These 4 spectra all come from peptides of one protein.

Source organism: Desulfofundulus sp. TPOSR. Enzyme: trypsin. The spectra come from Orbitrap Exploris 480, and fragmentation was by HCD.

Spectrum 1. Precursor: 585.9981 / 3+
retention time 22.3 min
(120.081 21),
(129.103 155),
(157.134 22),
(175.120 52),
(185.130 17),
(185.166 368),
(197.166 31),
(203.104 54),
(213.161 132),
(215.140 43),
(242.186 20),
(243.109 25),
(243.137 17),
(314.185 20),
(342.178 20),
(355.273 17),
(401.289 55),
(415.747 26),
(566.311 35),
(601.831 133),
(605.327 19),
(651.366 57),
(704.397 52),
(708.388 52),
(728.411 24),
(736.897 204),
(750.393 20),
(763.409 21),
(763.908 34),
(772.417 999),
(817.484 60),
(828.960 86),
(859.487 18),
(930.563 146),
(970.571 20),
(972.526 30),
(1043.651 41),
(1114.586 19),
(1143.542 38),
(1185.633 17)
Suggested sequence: VIAGNVATAEGTRDLIR
Est. probability: 0.99
Interpreted peaks:
(120.081 21) = n/a,
(129.103 155) = n/a,
(157.134 22) = internal-IA-CO,
(175.120 52) = y1,
(185.130 17) = internal-IA,
(185.166 368) = a2,
(197.166 31) = n/a,
(203.104 54) = n/a,
(213.161 132) = b2,
(215.140 43) = n/a,
(242.186 20) = n/a,
(243.109 25) = internal-AGN,
(243.137 17) = n/a,
(314.185 20) = n/a,
(342.178 20) = internal-AGNV,
(355.273 17) = n/a,
(401.289 55) = y3,
(415.747 26) = y7++,
(566.311 35) = y10++,
(601.831 133) = y11++,
(605.327 19) = n/a,
(651.366 57) = y12++,
(704.397 52) = n/a,
(708.388 52) = y13++,
(728.411 24) = n/a,
(736.897 204) = y14++,
(750.393 20) = n/a,
(763.409 21) = y15-H2O++,
(763.908 34) = y15-NH3++,
(772.417 999) = y15++,
(817.484 60) = n/a,
(828.960 86) = y16++,
(859.487 18) = n/a,
(930.563 146) = n/a,
(970.571 20) = n/a,
(972.526 30) = n/a,
(1043.651 41) = n/a,
(1114.586 19) = y10-NH3,
(1143.542 38) = n/a,
(1185.633 17) = y11-NH3

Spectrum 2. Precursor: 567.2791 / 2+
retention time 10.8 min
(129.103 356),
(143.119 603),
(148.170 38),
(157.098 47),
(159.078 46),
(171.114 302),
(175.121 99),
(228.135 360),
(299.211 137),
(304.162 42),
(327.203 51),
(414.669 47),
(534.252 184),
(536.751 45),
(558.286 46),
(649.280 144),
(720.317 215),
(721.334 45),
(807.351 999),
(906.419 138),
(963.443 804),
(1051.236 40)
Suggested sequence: AVGVSADTEER
Est. probability: 0.99
Interpreted peaks:
(129.103 356) = internal-VG-CO,
(143.119 603) = a2,
(148.170 38) = n/a,
(157.098 47) = internal-VG,
(159.078 46) = internal-SA,
(171.114 302) = b2,
(175.121 99) = y1,
(228.135 360) = b3,
(299.211 137) = a4,
(304.162 42) = y2,
(327.203 51) = b4,
(414.669 47) = n/a,
(534.252 184) = y4,
(536.751 45) = n/a,
(558.286 46) = n/a,
(649.280 144) = y5,
(720.317 215) = y6,
(721.334 45) = n/a,
(807.351 999) = y7,
(906.419 138) = y8,
(963.443 804) = y9,
(1051.236 40) = n/a

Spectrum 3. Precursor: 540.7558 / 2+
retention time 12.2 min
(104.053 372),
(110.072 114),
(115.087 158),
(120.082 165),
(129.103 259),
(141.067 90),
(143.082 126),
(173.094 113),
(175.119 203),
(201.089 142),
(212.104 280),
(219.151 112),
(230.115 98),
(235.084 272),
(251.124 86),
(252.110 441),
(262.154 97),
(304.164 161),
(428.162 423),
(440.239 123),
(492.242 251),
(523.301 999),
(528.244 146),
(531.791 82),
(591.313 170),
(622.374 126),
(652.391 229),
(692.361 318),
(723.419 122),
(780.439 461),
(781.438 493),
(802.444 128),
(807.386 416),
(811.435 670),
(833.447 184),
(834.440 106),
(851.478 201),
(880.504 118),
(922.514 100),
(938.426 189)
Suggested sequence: AAMDTVTESR
Est. probability: 0.99
Interpreted peaks:
(104.053 372) = Imm-M,
(110.072 114) = n/a,
(115.087 158) = a2,
(120.082 165) = n/a,
(129.103 259) = n/a,
(141.067 90) = n/a,
(143.082 126) = b2,
(173.094 113) = n/a,
(175.119 203) = y1,
(201.089 142) = n/a,
(212.104 280) = n/a,
(219.151 112) = n/a,
(230.115 98) = n/a,
(235.084 272) = n/a,
(251.124 86) = n/a,
(252.110 441) = n/a,
(262.154 97) = y2,
(304.164 161) = n/a,
(428.162 423) = n/a,
(440.239 123) = n/a,
(492.242 251) = y4,
(523.301 999) = n/a,
(528.244 146) = n/a,
(531.791 82) = n/a,
(591.313 170) = y5,
(622.374 126) = n/a,
(652.391 229) = n/a,
(692.361 318) = y6,
(723.419 122) = n/a,
(780.439 461) = n/a,
(781.438 493) = n/a,
(802.444 128) = n/a,
(807.386 416) = y7,
(811.435 670) = n/a,
(833.447 184) = n/a,
(834.440 106) = n/a,
(851.478 201) = n/a,
(880.504 118) = n/a,
(922.514 100) = n/a,
(938.426 189) = y8

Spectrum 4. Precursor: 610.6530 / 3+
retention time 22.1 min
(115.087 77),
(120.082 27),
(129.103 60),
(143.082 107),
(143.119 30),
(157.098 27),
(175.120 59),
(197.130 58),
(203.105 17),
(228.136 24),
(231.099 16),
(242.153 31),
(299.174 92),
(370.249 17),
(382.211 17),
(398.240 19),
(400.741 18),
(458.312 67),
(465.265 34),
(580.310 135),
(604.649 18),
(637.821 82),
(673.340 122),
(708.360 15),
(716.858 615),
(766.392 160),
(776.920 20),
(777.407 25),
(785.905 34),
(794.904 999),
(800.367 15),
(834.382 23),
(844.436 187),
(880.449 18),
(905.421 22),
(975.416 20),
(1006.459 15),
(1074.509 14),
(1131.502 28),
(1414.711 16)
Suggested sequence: AAVGVSADTEERADALVR
Est. probability: 0.99
Interpreted peaks:
(115.087 77) = a2,
(120.082 27) = n/a,
(129.103 60) = internal-VG-CO,
(143.082 107) = b2,
(143.119 30) = n/a,
(157.098 27) = internal-VG,
(175.120 59) = y1,
(197.130 58) = n/a,
(203.105 17) = internal-TE-CO,
(228.136 24) = internal-AVG,
(231.099 16) = internal-TE,
(242.153 31) = b3,
(299.174 92) = b4,
(370.249 17) = y3-NH3,
(382.211 17) = n/a,
(398.240 19) = b5,
(400.741 18) = y7++,
(458.312 67) = y4,
(465.265 34) = y8++,
(580.310 135) = y10++,
(604.649 18) = p-H2O+++,
(637.821 82) = y11++,
(673.340 122) = y12++,
(708.360 15) = n/a,
(716.858 615) = y13++,
(766.392 160) = y14++,
(776.920 20) = n/a,
(777.407 25) = n/a,
(785.905 34) = y15-H2O++,
(794.904 999) = y15++,
(800.367 15) = n/a,
(834.382 23) = n/a,
(844.436 187) = y16++,
(880.449 18) = n/a,
(905.421 22) = n/a,
(975.416 20) = n/a,
(1006.459 15) = n/a,
(1074.509 14) = n/a,
(1131.502 28) = n/a,
(1414.711 16) = y13-H2O

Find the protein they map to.
Inosine-5'-monophosphate dehydrogenase (guaB, A0A1M6CIL3, Desulfofundulus thermosubterraneus).

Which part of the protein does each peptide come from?
AAMDTVTESR (50-59), AAVGVSADTEERADALVR (223-240), AVGVSADTEER (224-234), VIAGNVATAEGTRDLIR (274-290).

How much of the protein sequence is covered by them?
Of the 486 residues in the protein, the peptides cover 45, or 9%.